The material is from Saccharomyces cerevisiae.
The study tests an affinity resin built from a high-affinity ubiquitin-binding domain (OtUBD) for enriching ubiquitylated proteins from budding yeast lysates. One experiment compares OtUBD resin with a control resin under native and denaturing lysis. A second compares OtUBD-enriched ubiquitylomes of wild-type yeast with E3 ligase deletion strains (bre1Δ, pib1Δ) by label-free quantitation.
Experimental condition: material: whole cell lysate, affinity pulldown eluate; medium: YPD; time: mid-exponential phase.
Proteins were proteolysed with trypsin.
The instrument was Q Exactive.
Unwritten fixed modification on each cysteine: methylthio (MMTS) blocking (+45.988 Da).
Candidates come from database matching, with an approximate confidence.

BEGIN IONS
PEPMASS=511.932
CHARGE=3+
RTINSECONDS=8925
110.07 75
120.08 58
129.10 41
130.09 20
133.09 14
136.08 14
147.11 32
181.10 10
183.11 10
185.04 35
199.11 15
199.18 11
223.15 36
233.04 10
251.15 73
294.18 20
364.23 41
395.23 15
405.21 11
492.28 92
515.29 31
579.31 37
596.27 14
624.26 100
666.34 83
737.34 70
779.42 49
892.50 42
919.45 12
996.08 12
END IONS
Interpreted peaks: y1 +K = 147.11 | y2 +F = 294.18 | y3 +T = 395.23 | y4 +P = 492.28 | y5 +S = 579.31 | y6 +S = 666.34 | y7 +L = 779.42 | y8 +L = 892.50 | y9^2+ +H = 515.29 | y1-18 = 129.10 | y1-17 = 130.09 | b5-18 = 624.26 | b6-18 = 737.34 | internal PT-18 = 181.10 | internal PT = 199.11 | internal LH-28 = 223.15 | internal LH = 251.15 | internal LLH = 364.23 | Imm-H = 110.07 | Imm-F = 120.08
Suggested sequence: ECLLHLLSSPTFK
P(correct): 99%
Other contenders: none close
Formula: C69H112N16O19S2
Calculated monoisotopic mass: 1532.7731 Da
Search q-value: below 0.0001
Protein: Nucleolar pre-ribosomal-associated protein 2 (URB2, P47108)
Protein positions: 663-675
Taxon: Saccharomyces cerevisiae